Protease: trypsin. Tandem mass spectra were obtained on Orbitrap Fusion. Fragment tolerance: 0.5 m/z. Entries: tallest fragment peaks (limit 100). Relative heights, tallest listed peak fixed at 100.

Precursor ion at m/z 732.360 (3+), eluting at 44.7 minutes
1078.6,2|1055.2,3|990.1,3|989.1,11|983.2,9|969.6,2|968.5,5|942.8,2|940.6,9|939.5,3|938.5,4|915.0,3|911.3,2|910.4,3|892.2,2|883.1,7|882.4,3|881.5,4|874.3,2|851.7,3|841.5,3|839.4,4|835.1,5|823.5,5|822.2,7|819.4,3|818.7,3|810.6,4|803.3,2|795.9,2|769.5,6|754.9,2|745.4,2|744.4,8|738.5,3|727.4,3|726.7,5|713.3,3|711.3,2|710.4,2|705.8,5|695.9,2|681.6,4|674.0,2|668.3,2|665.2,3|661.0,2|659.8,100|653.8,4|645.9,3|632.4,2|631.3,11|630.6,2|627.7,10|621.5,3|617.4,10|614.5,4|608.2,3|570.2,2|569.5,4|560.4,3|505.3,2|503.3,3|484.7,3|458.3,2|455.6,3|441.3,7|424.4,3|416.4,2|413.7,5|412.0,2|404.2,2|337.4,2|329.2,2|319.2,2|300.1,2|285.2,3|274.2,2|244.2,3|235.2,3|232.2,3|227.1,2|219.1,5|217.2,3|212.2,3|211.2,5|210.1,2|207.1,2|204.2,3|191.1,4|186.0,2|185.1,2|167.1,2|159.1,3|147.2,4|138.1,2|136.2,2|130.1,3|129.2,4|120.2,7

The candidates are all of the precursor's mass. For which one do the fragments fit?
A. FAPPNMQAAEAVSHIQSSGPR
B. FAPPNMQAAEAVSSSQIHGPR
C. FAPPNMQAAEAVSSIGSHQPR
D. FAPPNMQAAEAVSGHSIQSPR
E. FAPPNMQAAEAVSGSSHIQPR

A
Matched b and y ions by option: 20 for A, 15 for B, 15 for C, 16 for D and 15 for E.

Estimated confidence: near certain
Annotated peaks: 659.8 (y19(3+)); 989.1 (y19(2+)); 631.3 (y6); 627.7 (y18(3+)); 940.6 (y18(2+)); 744.4 (y7); 219.1 (b2); 968.5 (y9); 839.4 (b8-H2O); 191.1 (a2); 503.3 (y5); 910.4 (b9-H2O); 329.2 (y3); 632.4 (y6 13C); 969.6 (y9 13C); 745.4 (y7 13C)